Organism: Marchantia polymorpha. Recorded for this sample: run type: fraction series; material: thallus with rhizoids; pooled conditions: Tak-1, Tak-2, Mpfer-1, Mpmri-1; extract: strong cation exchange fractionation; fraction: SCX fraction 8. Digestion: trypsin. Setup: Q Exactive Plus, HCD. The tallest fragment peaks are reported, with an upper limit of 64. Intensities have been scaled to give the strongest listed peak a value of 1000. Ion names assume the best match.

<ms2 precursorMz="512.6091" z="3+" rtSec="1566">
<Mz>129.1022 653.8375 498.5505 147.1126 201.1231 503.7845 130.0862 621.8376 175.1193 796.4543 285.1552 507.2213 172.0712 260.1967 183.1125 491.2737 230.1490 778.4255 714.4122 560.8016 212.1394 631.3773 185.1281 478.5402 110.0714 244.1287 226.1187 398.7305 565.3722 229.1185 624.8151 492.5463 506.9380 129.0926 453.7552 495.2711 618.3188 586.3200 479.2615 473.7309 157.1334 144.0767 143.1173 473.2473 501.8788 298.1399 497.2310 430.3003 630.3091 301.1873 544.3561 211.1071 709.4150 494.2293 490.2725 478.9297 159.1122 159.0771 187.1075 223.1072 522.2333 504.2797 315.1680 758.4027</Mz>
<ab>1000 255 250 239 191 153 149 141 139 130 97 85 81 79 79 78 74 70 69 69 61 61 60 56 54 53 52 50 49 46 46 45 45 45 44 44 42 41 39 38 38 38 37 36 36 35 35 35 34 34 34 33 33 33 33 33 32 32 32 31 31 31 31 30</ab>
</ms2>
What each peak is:
147.11 → y1 +K
260.20 → y2 +I
430.30 → y4 +GL
631.38 → y6 +SN
453.76 → y8²⁺ +KM(ox)
560.80 → y10²⁺ +VD
618.32 → y11²⁺ +D
653.84 → y12²⁺ +A
230.15 → b2 +TK
301.19 → b3 +A
630.31 → b6 +DVD
758.40 → b7 +K
129.10 → y1-H2O
130.09 → y1-NH3
714.41 → y7-CH4SO
586.32 → y11-CH4SO²⁺
621.84 → y12-CH4SO²⁺
212.14 → b2-H2O
491.27 → parent-CH4SO³⁺
506.94 → parent-NH3³⁺
285.16 → int. NGL
315.17 → int. KAD
Suggested sequence: TKADVDKM(ox)SNGLIK (confidence 99%)
Mods: oxidation on M8
Precursor error: +1.9 ppm
Backbone bonds with an ion: 9 of 13
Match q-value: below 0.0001
From protein: Elongation factor G, chloroplastic (AXG93_4577s1040, A0A176W5Y1)
Residues: 509-522
Species: Marchantia polymorpha
Order taken from the database: T1-K2, V5-D6, S9-N10, G11-L12